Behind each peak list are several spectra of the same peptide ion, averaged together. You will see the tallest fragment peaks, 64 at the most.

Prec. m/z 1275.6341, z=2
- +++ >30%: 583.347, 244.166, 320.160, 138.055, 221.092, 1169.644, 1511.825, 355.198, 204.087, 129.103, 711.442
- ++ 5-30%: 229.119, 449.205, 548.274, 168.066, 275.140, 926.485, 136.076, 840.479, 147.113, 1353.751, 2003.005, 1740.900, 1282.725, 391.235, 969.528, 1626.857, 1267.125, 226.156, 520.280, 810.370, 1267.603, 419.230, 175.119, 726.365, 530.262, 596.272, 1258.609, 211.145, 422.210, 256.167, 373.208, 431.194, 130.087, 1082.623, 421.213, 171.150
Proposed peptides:
  YGVVEFDNN(deam)GTAISLEEKPLEPK (high)
Modified residues: deamidation on N9
Chemical formula: C114H176N26O40
Explained intensity: 77%
Stretches of unproven order: Y1-G2, F6-D7, G10-T11, P19-L20
Labelled peaks:
| m/z | ion |
|---|---|
| 147.113 | y1 |
| 244.166 | y2 |
| 373.208 | y3 |
| 583.347 | y5 |
| 711.442 | y6 |
| 840.479 | y7 |
| 969.528 | y8 |
| 1082.623 | y9 |
| 1169.644 | y10 |
| 1282.725 | y11 |
| 1353.751 | y12 |
| 1511.825 | y14 |
| 1626.857 | y15 |
| 1740.900 | y16 |
| 2003.005 | y18 |
| 221.092 | b2 |
| 320.160 | b3 |
| 419.230 | b4 |
| 548.274 | b5 |
| 810.370 | b7 |
| 129.103 | y1-H2O |
| 130.087 | y1-NH3 |
| 226.156 | y2-H2O |
| 355.198 | y3-H2O |
| 530.262 | b5-H2O |
| 391.235 | a4 |
| 520.280 | a5 |
| 1267.125 | prec-NH3^2 |
| 211.145 | PL internal |
| 229.119 | VE internal |
| 256.167 | GVV internal |
| 136.076 | Imm-Y |

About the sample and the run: The origin of the sample is Escherichia coli. Fragmentation method: HCD.